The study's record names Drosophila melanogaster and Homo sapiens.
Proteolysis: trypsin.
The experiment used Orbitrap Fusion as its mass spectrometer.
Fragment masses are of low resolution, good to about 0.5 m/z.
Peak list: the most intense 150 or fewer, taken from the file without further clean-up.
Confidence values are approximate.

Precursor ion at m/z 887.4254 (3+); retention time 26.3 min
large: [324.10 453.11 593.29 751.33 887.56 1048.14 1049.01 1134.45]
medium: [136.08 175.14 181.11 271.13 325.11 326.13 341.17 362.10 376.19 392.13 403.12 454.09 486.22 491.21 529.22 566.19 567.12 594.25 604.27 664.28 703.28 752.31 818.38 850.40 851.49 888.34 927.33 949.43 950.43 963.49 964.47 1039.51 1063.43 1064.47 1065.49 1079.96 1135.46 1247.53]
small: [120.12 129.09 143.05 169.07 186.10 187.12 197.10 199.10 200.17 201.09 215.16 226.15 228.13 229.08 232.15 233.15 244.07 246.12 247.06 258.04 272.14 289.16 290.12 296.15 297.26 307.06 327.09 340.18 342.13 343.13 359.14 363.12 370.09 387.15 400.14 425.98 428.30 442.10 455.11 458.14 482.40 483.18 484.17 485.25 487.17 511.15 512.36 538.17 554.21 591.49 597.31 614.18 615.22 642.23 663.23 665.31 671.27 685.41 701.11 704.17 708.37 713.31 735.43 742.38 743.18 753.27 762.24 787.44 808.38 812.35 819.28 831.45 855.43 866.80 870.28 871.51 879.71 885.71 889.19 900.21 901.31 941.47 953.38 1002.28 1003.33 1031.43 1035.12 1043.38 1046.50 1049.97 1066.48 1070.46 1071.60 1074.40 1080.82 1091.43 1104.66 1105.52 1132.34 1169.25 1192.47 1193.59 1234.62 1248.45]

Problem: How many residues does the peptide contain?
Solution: It has 23 residues.

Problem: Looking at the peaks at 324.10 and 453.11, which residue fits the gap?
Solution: For a gap of 129.01, the match is glutamate (E), with residue mass 129.04.

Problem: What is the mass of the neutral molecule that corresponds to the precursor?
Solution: Evaluating 3 × (m/z − 1.00728) gives 2659.254 Da.

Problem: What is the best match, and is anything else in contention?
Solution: YC(+57.02)ELPVEC(+57.02)QSC(+57.02)GLTLVSAPHLAR, 99%

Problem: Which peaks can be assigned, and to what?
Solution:
136.08: imm Y
175.14: y1
228.13: y2-H2O
229.08: y2-NH3
246.12: y2
324.10: b2
341.17: y3-H2O
359.14: y3
453.11: b3
454.09: b3 13C
482.40: y9 2+
566.19: b4
593.29: y5
594.25: y5 13C
663.23: b5
664.28: y6
665.31: y6 13C
742.38: b12 2+
751.33: y7
752.31: y7 13C
762.24: b6
850.40: y8
851.49: y8 13C
963.49: y9
1046.50: y10-H2O
1048.14: y19 2+
1104.66: y20 2+
1169.25: y21 2+
1234.62: y12

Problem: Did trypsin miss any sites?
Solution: The peptide contains none.

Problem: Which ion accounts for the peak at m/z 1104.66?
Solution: m/z 1104.66 is due to y20 2+, that is, the last 20 residues (LPVECQSCGLTLVSAPHLAR), charge 2+.

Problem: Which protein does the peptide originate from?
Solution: General transcription factor IIH subunit (Ssl1, Q9VNP8, Drosophila melanogaster), residues 301 to 323.